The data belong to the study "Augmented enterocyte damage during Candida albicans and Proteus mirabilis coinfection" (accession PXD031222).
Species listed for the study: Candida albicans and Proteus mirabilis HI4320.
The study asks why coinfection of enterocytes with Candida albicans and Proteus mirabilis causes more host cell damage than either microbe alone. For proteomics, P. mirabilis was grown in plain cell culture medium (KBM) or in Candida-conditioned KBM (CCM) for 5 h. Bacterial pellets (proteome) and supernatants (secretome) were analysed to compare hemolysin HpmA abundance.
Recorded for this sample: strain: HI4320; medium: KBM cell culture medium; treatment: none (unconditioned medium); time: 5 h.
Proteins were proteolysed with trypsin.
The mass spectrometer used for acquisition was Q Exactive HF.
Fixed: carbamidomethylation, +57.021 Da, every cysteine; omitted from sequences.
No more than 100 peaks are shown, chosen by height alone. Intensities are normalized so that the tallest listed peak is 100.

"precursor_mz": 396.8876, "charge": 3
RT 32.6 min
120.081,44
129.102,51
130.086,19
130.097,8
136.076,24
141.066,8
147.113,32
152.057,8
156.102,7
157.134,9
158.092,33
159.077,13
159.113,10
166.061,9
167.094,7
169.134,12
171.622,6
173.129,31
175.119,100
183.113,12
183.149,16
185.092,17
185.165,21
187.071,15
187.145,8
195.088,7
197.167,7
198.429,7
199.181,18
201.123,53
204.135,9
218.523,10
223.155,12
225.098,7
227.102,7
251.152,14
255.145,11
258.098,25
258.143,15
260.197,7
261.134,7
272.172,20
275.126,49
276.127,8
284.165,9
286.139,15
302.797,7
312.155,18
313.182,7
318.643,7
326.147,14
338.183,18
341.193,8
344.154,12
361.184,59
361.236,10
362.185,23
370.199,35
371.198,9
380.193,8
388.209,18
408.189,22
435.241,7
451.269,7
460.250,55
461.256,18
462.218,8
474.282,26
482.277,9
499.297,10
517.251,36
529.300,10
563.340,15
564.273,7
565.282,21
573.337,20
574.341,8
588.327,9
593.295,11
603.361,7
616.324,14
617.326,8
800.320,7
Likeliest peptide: HHIEVLVGER, 0.99
Mods: none; Formula: C52H85N17O15; Calculated monoisotopic mass: 1187.6411 Da; Error: -0.1 ppm; Intensity explained: 38%; Bond coverage: 7 of 9; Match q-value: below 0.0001; Species: Proteus mirabilis; Observed mass: 1187.641 Da; Order not shown by the fragments: G8-E9
Marked peaks: 158.092 y1-NH3, 175.119 y1, 275.126 b2, 276.127 b2 isotope, 286.139 int VGE, 344.154 y3-NH3, 361.184 y3, 362.185 int HIE-H2O, 370.199 b3-H2O, 371.198 b3-H2O isotope, 380.193 int HIE, 388.209 b3, 460.250 y4, 461.256 y4 isotope, 517.251 b4, 573.337 y5, 574.341 y5 isotope, 588.327 a5, 616.324 b5, 617.326 b5 isotope